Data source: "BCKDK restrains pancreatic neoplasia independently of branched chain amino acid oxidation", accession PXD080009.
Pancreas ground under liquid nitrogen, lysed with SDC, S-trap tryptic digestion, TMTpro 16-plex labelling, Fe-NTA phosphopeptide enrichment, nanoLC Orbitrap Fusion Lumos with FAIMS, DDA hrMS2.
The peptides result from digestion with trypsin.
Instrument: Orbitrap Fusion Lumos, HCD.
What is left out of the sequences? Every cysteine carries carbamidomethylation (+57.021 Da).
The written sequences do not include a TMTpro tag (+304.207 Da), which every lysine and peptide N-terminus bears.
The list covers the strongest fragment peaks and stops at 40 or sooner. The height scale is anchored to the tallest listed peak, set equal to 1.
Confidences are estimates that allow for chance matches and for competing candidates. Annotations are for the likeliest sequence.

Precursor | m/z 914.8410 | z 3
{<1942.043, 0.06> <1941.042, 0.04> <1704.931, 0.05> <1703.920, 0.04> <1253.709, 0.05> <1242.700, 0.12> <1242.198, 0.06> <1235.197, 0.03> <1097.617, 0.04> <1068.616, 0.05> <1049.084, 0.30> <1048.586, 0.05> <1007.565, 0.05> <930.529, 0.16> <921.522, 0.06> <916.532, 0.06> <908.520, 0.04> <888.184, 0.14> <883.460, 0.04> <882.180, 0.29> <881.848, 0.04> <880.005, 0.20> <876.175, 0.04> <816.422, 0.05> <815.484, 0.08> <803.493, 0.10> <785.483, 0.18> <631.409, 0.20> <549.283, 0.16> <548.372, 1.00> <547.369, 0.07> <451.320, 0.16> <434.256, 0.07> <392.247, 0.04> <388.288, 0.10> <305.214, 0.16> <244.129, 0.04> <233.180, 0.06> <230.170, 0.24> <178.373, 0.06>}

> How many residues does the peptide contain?
13 residues long.

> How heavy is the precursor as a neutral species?
2741.501 Da, calculated as (m/z − 1.00728) × 3.

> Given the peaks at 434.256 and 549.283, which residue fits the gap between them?
The step is 115.027; aspartate (D) has residue mass 115.027 and matches it.

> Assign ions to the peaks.
y(1) = 451.32, y(2) = 548.37, y(5) = 883.46, y(11) 2+ = 1097.62, b(1) = 434.26, b(2) = 549.28, b(4) = 1068.62, b(6) 2+ = 815.48, b(7) 2+ = 880.01, b(8) 2+ = 930.53, b(10) 2+ = 1007.57, y(3)-H3PO4 = 631.41, y(5)-H3PO4 = 785.48, b(8)-H2O 2+ = 921.52, b(11)-H3PO4 2+ = 1049.08, parent-H3PO4 3+ = 882.18, whole tag = 305.21

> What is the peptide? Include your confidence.
EDSKKEETPGT(ph)PK
Reliability: near certain

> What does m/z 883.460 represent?
The ion at m/z 883.460 is y(5), corresponding to the last 5 residues (PGTPK), charge 1+.